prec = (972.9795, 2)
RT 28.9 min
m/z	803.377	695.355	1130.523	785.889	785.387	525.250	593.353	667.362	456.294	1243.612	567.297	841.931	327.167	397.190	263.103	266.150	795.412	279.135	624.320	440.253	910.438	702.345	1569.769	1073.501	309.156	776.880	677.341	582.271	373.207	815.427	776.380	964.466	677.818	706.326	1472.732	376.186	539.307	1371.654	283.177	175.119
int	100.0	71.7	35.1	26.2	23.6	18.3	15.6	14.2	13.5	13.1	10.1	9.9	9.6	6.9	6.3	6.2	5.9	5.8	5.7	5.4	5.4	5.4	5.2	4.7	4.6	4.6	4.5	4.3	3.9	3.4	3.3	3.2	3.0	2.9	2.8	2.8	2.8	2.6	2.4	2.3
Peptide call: FDLPTQIGYDSDHPLAR (confidence 99%)
Mods: none | Elemental formula: C87H129N23O28 | Precursor error: +3.4 ppm | Intensity explained: 44% | Backbone bonds with an ion: 10 of 16 | Termini: one end was not made by the enzyme
Fragment ions: 175.12 (y1), 263.10 (b2), 309.16 (internal PTQ-H2O), 327.17 (internal PTQ), 376.19 (b3), 440.25 (internal LPTQ), 456.29 (y4), 593.35 (y5), 677.82 (y12-NH3^2+), 702.35 (b6), 776.38 (y14-H2O^2+), 776.88 (y14-NH3^2+), 785.39 (y14^2+), 785.89 (y14^2+ M+1), 795.41 (y7), 815.43 (b7), 841.93 (y15^2+), 910.44 (y8), 964.47 (prec-NH3^2+), 1073.50 (y9), 1130.52 (y10), 1243.61 (y11), 1569.77 (y14)

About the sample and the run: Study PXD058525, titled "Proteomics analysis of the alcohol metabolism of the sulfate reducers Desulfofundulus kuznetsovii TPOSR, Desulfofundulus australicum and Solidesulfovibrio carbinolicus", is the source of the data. The sample: organism: Desulfofundulus kuznetsovii; strain: TPOSR; material: cells; genotype: wild type; treatment: electron donor: butanol; dose: 5 mM; medium: sulfate basal medium with cobalt and vitamin B12; time: mid-exponential phase; setting: 55 °C. Protease: trypsin. Run on Orbitrap Exploris 480, fragmented with HCD.